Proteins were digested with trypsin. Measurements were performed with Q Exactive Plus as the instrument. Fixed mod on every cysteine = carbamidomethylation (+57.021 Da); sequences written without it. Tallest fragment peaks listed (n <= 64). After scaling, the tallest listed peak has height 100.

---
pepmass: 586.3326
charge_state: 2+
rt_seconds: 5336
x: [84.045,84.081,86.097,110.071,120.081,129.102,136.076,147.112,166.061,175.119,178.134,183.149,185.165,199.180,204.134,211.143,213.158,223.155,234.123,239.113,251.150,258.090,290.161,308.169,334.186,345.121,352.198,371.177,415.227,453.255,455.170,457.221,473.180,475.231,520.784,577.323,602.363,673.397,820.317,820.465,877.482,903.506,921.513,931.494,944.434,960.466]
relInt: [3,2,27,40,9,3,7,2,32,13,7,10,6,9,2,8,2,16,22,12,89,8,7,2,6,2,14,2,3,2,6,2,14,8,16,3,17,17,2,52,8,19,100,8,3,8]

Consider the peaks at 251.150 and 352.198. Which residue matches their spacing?
Gap 101.048: threonine (T), residue mass 101.048.

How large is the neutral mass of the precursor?
The expression (m/z − 1.00728) × 2 evaluates to 1170.651 Da.

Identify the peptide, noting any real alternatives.
LHTFAGLSGLR
Conf.: 0.99

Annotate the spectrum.
y9 921.513, b2 251.150, y8 820.465, immonium H 110.071, immonium L/I 86.097, y9-H2O 903.506, y7 673.397, y6 602.363, a2 223.155, y10-H2O^2 520.784, b3 352.198, y1 175.119, int(HT) 239.113, immonium F 120.081, b3-H2O 334.186, p-H2O^2 577.323, y4-NH3 415.227, int(HTFA) 457.221

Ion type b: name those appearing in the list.
b2 and b3.

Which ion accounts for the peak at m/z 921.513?
The signal at m/z 921.513 is annotated y9: the last 9 residues (TFAGLSGLR), charge 1+.

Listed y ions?
y1, y6, y7, y8 and y9.

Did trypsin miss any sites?
Zero.